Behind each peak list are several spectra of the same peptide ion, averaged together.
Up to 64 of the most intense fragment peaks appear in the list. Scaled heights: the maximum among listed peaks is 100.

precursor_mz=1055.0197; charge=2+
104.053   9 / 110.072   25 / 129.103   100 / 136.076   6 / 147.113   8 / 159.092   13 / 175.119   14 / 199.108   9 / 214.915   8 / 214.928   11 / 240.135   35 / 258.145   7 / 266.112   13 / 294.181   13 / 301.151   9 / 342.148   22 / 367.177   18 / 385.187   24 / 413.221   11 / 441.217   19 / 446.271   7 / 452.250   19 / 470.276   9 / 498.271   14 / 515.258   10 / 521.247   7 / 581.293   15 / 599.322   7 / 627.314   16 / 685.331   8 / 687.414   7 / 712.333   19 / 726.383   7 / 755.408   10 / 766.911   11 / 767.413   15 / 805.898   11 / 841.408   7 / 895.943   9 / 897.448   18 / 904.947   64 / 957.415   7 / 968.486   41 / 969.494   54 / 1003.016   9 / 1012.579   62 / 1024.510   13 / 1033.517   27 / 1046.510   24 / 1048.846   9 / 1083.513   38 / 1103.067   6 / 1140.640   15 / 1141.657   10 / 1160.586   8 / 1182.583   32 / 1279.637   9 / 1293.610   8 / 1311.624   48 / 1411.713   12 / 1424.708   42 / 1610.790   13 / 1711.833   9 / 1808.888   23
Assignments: Imm-M (104.053); y1-H2O (129.103); y1 (147.113); Imm-W (159.092); int PT (199.108); y2 (294.181); b2 (301.151); int PTW-H2O (367.177); int PTW (385.187); y4 (452.250); int PTWL (498.271); y5 (581.293); int PTWLE (627.314); b5 (685.331); y6 (712.333); int PTWLEV (726.383); y14++ (805.898); y16-H2O++ (895.943); y8 (897.448); y16++ (904.947); y9 (968.486); precursor-NH3++ (1046.510); y10 (1083.513); y11 (1182.583); y12-H2O (1293.610); y12 (1311.624); y13 (1424.708); y14 (1610.790); y15 (1711.833); y16 (1808.888)
Candidate: EK(+43.01)PTWLEVDAGKMEGTFK 55% / (+43.01)-EKPTWLEVDAGKMEGTFK 45%
Positional isomers that this scan does not fully resolve.
Organism: Escherichia coli

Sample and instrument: Sampled organism(s): Escherichia coli. MS2 fragmentation method: HCD.